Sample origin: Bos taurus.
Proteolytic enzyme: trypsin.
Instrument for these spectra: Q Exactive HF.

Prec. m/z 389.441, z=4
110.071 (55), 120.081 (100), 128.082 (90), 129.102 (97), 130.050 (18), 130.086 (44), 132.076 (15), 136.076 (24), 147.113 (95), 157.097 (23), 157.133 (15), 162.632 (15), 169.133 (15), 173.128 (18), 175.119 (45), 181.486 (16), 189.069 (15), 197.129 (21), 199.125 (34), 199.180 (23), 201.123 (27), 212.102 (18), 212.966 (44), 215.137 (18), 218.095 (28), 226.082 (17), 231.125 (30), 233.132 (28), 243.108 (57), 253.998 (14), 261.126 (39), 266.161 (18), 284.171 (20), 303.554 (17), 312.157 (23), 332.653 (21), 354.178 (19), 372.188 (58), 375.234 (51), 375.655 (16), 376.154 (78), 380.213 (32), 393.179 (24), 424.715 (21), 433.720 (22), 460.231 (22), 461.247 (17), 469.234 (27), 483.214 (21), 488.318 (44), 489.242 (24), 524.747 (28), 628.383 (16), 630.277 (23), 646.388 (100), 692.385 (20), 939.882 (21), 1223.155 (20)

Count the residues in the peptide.
13 residues in total.

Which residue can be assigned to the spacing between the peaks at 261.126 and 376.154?
The gap amounts to 115.028; the matching residue is aspartate (D) at residue mass 115.027.

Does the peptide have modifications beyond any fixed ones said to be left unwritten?
The answer is yes: oxidation on M1 and propionamide on C7.

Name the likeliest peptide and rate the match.
1) M(ox)IDIEAC(pam)AHTVHK, 99%

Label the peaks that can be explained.
110.07 = imm(H), 129.10 = y1-H2O, 130.09 = y1-NH3, 147.11 = y1, 197.13 = b2-CH4SO, 233.13 = a2, 261.13 = b2, 266.16 = y2-H2O, 284.17 = y2, 312.16 = b3-CH4SO, 376.15 = b3, 424.72 = y7-H2O++, 433.72 = y7++, 460.23 = y8-H2O++, 461.25 = a4, 469.23 = y8++, 489.24 = b4, 524.75 = y9-H2O++, 692.39 = y6